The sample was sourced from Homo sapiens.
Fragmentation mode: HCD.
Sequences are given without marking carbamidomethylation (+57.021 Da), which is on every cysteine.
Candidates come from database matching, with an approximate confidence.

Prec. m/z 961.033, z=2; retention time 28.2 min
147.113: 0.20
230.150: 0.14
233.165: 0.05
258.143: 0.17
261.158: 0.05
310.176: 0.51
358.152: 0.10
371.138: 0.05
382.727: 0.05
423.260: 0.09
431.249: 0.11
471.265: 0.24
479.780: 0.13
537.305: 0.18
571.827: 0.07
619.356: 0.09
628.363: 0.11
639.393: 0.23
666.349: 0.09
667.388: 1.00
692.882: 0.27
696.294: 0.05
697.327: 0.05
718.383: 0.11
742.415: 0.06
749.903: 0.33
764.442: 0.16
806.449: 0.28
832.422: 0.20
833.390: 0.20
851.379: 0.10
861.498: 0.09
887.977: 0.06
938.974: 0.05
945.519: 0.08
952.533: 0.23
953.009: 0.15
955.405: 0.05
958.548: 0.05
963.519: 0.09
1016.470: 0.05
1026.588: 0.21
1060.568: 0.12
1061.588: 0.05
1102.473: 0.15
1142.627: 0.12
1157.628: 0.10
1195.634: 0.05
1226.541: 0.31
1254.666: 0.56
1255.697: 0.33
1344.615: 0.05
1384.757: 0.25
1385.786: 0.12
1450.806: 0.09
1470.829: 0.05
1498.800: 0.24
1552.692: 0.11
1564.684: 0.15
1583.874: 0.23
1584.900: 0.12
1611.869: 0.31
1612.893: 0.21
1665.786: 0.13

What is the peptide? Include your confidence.
SVQRPVPPPPSLENIYK, high

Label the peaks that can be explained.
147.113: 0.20 y1
230.150: 0.14 unassigned
233.165: 0.05 unassigned
258.143: 0.17 unassigned
261.158: 0.05 unassigned
310.176: 0.51 y2
358.152: 0.10 unassigned
371.138: 0.05 unassigned
382.727: 0.05 unassigned
423.260: 0.09 y3
431.249: 0.11 b8(2+)
471.265: 0.24 b4
479.780: 0.13 b9(2+)
537.305: 0.18 y4
571.827: 0.07 b11(2+)
619.356: 0.09 b12-H2O(2+)
628.363: 0.11 b12(2+)
639.393: 0.23 a6
666.349: 0.09 y5
667.388: 1.00 b6
692.882: 0.27 b13(2+)
696.294: 0.05 unassigned
697.327: 0.05 unassigned
718.383: 0.11 unassigned
742.415: 0.06 unassigned
749.903: 0.33 b14(2+)
764.442: 0.16 b7
806.449: 0.28 b15(2+)
832.422: 0.20 unassigned
833.390: 0.20 unassigned
851.379: 0.10 unassigned
861.498: 0.09 b8
887.977: 0.06 b16(2+)
938.974: 0.05 unassigned
945.519: 0.08 y8-H2O
952.533: 0.23 precursor-NH3(2+)
953.009: 0.15 unassigned
955.405: 0.05 unassigned
958.548: 0.05 b9
963.519: 0.09 y8
1016.470: 0.05 unassigned
1026.588: 0.21 unassigned
1060.568: 0.12 y9
1061.588: 0.05 unassigned
1102.473: 0.15 unassigned
1142.627: 0.12 b11
1157.628: 0.10 y10
1195.634: 0.05 unassigned
1226.541: 0.31 unassigned
1254.666: 0.56 y11
1255.697: 0.33 b12
1344.615: 0.05 unassigned
1384.757: 0.25 b13
1385.786: 0.12 unassigned
1450.806: 0.09 y13
1470.829: 0.05 unassigned
1498.800: 0.24 b14
1552.692: 0.11 unassigned
1564.684: 0.15 unassigned
1583.874: 0.23 unassigned
1584.900: 0.12 unassigned
1611.869: 0.31 b15
1612.893: 0.21 unassigned
1665.786: 0.13 unassigned

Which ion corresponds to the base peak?
The m/z 667.388 peak is b6, meaning the first 6 residues (SVQRPV), charge 1+.

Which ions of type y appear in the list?
y1, y2, y3, y4, y5, y8, y9, y10, y11 and y13.

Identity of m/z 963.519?
m/z 963.519 is labelled y8, which refers to the last 8 residues (PSLENIYK), charge 1+.

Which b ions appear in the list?
b4, b6, b7, b8, b9, b11, b12, b13, b14, b15 and b16.